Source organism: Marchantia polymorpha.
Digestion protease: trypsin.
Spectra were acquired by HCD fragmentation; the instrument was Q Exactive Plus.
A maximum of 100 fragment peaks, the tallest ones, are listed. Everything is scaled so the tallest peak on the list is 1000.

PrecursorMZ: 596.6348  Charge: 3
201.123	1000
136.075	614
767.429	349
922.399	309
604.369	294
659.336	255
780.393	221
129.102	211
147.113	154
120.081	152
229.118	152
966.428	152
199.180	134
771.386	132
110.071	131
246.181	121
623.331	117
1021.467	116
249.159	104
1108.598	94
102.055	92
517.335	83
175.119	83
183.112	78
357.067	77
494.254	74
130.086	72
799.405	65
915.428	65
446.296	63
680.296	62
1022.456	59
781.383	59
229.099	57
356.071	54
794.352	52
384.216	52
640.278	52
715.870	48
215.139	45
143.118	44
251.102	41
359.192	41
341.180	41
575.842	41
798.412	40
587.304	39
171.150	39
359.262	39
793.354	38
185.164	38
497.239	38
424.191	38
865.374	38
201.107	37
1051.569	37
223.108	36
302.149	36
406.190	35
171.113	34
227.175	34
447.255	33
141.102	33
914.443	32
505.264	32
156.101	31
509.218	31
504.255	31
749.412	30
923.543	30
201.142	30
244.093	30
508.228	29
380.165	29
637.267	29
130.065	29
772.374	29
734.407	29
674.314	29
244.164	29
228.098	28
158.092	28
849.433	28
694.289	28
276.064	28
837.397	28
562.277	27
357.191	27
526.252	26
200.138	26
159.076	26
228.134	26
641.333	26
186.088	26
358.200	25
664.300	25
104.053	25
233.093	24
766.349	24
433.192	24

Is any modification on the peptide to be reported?
No, there is none to report.

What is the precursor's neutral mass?
Applying (m/z − 1.00728) × 3 yields 1786.883 Da.

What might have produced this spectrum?
DLENAHGGAGVYSASLVK, probability 99%

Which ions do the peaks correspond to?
[(102.055, "imm E"), (110.071, "imm H"), (129.102, "y1-H2O"), (130.086, "y1-NH3"), (136.075, "imm Y"), (147.113, "y1"), (158.092, "int. NA-CO"), (159.076, "int. SA"), (186.088, "int. NA"), (201.123, "a2"), (215.139, "y4-NH3^2"), (223.108, "int. YS-CO"), (228.134, "int. AGV"), (229.118, "b2"), (233.093, "int. YS-H2O"), (244.093, "int. EN"), (246.181, "y2"), (251.102, "int. YS"), (359.192, "int. SASL"), (359.262, "y3"), (380.165, "int. NAHG"), (384.216, "y7^2"), (424.191, "b9-H2O^2"), (433.192, "b9^2"), (446.296, "y4"), (517.335, "y5"), (604.369, "y6"), (623.331, "y13^2"), (680.296, "b6"), (715.870, "y15^2"), (749.412, "y7-H2O"), (767.429, "y7"), (771.386, "y16-H2O^2"), (780.393, "y16^2"), (865.374, "b9"), (922.399, "b10"), (1021.467, "b11"), (1051.569, "y11"), (1108.598, "y12")]

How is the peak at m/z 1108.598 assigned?
m/z 1108.598 corresponds to y12, i.e. the last 12 residues (GGAGVYSASLVK), charge 1+.